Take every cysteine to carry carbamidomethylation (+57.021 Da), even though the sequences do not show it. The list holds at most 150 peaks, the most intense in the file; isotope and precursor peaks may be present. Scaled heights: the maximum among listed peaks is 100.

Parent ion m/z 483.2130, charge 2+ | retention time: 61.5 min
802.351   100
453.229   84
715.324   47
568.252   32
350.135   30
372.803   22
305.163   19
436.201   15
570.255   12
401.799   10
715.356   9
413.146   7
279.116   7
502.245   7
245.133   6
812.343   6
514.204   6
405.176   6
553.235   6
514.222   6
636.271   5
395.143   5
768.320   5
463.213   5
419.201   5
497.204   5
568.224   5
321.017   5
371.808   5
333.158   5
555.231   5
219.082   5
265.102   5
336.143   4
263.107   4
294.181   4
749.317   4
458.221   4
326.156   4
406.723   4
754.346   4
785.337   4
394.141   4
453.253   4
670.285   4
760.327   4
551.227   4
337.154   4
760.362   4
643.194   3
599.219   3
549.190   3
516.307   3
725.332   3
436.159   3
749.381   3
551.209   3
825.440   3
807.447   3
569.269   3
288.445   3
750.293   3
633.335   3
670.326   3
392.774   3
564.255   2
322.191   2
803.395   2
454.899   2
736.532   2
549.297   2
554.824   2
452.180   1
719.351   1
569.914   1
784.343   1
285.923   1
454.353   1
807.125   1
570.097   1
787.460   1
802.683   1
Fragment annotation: y2 +FR = 322.191; y3 +M = 453.229; y4 +D = 568.252; y5 +F = 715.324; y6 +S = 802.351; y2-NH3 = 305.163; y3-NH3 = 436.201; y4-NH3 = 551.227; y6-H2O = 784.343; y6-NH3 = 785.337; int MF = 279.116; int SFD = 350.135; int FDM = 394.141
Interpretation: YSFDMFR (prob. 0.99)
Mods: none
Formula: C45H60N10O12S
Calculated monoisotopic mass: 964.4113 Da
Precursor error: +0.2 ppm
Explained intensity: 55%
Backbone bonds with an ion: 5 of 6
Neutral mass: 964.411 Da
Stretches of unproven order: F6-R7

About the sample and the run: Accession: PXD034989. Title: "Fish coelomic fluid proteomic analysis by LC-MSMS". Digestion protease: trypsin. The instrument in this experiment was timsTOF Pro.